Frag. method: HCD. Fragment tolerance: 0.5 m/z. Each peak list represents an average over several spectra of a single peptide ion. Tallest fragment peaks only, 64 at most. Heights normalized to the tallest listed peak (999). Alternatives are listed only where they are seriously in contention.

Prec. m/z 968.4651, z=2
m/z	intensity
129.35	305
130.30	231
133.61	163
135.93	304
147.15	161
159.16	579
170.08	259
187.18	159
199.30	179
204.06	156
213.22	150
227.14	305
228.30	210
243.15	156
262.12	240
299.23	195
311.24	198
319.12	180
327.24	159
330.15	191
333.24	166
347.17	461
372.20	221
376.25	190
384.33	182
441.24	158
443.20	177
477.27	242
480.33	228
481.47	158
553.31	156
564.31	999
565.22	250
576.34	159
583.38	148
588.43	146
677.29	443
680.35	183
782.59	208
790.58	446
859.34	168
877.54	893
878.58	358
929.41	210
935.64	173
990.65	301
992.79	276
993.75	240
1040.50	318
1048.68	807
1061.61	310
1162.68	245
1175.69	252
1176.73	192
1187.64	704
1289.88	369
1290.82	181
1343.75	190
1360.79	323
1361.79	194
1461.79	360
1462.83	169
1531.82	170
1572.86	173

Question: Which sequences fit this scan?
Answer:
  WC(+57.02)QTANNALSLLSTNDK: secure, 99%

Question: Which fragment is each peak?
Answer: 147.15 = y1, 262.12 = y2, 319.12 = a2, 330.15 = b2-NH3, 347.17 = b2, 376.25 = y3, 477.27 = y4, 564.31 = y5, 565.22 = y5 M+1, 576.34 = b4, 588.43 = y11(2+), 677.29 = y6, 790.58 = y7, 877.54 = y8, 878.58 = y8 M+1, 929.41 = b8-NH3, 990.65 = y9, 1061.61 = y10, 1175.69 = y11, 1176.73 = y11 M+1, 1289.88 = y12, 1290.82 = y12 M+1, 1343.75 = y13-NH3, 1360.79 = y13, 1361.79 = y13 M+1, 1461.79 = y14, 1462.83 = y14 M+1, 1572.86 = y15-NH3

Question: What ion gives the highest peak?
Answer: m/z: 564.31 | Ion: y5 | Description: the last 5 residues (STNDK), charge 1+